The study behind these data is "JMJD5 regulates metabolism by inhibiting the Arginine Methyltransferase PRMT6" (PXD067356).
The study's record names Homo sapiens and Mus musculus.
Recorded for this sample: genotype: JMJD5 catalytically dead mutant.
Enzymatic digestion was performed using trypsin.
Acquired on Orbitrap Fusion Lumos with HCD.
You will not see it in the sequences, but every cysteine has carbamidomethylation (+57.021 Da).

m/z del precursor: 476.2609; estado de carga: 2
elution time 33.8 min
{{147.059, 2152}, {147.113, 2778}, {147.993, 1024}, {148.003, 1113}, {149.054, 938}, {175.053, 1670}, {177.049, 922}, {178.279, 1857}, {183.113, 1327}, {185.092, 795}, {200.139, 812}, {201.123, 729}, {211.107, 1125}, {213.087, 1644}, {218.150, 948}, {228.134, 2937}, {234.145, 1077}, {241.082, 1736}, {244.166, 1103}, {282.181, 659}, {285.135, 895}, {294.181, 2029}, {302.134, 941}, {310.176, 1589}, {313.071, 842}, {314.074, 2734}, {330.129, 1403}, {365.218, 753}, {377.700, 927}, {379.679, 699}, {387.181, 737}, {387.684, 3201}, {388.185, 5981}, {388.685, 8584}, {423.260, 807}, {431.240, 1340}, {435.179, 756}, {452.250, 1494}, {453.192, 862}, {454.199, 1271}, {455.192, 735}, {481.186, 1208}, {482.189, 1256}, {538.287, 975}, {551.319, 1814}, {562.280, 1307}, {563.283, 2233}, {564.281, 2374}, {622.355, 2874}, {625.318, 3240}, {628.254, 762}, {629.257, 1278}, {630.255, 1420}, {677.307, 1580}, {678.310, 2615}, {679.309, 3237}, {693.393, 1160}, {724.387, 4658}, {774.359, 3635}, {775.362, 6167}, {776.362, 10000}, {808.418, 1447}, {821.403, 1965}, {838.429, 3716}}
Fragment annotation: {"y6": 724.387, "y7": 838.429, "y5": 625.318, "b2": 228.134, "y1": 147.113, "y7-NH3": 821.403, "y2": 310.176, "b2-NH3": 211.107, "y4": 538.287, "a2": 200.139, "y3": 423.260}
Sequence: LNVSDLYK
Match confidence: 0.99
Runners-up: none
Chemical formula: C43H70N10O14
Theoretical neutral mass: 950.5073 Da
Mass error: -0.1 ppm
Bonds covered: 7 of 7
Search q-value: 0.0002
Stretches of unproven order: none